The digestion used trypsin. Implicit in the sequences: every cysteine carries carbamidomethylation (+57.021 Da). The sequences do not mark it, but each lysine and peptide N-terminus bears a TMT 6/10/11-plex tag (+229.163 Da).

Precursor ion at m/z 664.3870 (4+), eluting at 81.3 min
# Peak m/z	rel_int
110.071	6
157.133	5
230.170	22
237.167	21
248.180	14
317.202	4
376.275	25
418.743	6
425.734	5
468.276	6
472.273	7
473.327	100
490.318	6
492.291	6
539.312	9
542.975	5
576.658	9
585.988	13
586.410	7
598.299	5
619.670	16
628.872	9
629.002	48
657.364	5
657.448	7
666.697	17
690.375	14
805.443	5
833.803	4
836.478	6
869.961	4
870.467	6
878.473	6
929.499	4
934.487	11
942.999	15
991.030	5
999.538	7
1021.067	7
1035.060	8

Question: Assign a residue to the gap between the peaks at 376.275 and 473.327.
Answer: Gap 97.052: proline (P), residue mass 97.053.

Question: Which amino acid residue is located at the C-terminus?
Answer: Lysine, symbol K.

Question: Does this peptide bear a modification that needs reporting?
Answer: Modifications to report: none.

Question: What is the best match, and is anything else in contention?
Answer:
* SILERDVRINSNEELALPK	99%

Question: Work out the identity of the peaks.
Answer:
376.28	y(1)
473.33	y(2)
237.17	y(2)++
586.41	y(3)
657.45	y(4)
317.20	b(1)
472.27	b(6)++
542.98	b(12)+++
878.47	b(13)++
585.99	b(13)+++
943.00	b(14)++
629.00	b(14)+++
999.54	b(15)++
666.70	b(15)+++
1035.06	b(16)++
690.38	b(16)+++
805.44	b(12)-NH3++
869.96	b(13)-NH3++
934.49	b(14)-NH3++
991.03	b(15)-NH3++
230.17	whole tag
870.47	b(13)-NH3++ iso1

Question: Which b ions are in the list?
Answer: b1, b6, b12, b13, b14, b15 and b16.